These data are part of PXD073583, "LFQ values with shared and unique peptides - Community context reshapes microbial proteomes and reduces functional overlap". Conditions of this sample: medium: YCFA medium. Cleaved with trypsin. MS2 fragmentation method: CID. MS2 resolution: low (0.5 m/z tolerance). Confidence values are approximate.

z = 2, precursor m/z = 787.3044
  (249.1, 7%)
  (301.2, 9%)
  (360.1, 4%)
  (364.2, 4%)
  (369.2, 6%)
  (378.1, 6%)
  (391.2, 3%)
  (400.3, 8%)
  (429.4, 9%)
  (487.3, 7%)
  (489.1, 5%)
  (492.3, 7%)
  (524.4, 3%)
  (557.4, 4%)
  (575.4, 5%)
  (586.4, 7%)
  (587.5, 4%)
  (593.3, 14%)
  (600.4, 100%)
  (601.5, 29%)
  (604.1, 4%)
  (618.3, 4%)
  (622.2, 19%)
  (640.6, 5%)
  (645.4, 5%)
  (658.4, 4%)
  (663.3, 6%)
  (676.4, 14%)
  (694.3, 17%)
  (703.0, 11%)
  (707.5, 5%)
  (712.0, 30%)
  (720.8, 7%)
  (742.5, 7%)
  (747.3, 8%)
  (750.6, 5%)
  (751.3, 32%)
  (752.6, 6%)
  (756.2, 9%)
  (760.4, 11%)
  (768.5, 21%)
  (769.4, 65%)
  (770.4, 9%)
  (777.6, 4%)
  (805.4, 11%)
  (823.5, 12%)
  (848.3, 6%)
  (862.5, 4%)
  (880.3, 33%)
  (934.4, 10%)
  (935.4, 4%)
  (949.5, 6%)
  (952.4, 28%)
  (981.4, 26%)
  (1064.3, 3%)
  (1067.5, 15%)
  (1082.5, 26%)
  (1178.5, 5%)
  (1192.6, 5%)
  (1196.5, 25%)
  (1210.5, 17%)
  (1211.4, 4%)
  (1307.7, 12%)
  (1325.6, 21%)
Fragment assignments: 249.1 y2 +DD; 378.1 y3 +E; 622.2 y5 +DE; 751.3 y6 +E; 880.3 y7 +E; 981.4 y8 +T; 1082.5 y9 +T; 1210.5 y10 +Q; 364.2 b3 +TVY; 492.3 b4 +Q; 593.3 b5 +T; 694.3 b6 +T; 823.5 b7 +E; 952.4 b8 +E; 1067.5 b9 +D; 1196.5 b10 +E; 1325.6 b11 +E; 360.1 y3-18; 489.1 y4-18; 604.1 y5-18; 1064.3 y9-18; 575.4 b5-18; 676.4 b6-18; 805.4 b7-18; 934.4 b8-18; 1178.5 b10-18; 1307.7 b11-18; 1211.4 y10 isotope
Best match: TVYQTTEEDEEDD
Estimated probability: 99%
Mods: none
Theoretical neutral mass: 1572.5951 Da
Share of listed intensity explained: 47%
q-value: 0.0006
Protein's organism: Butyrivibrio fibrisolvens
Precursor neutral mass: 1572.594 Da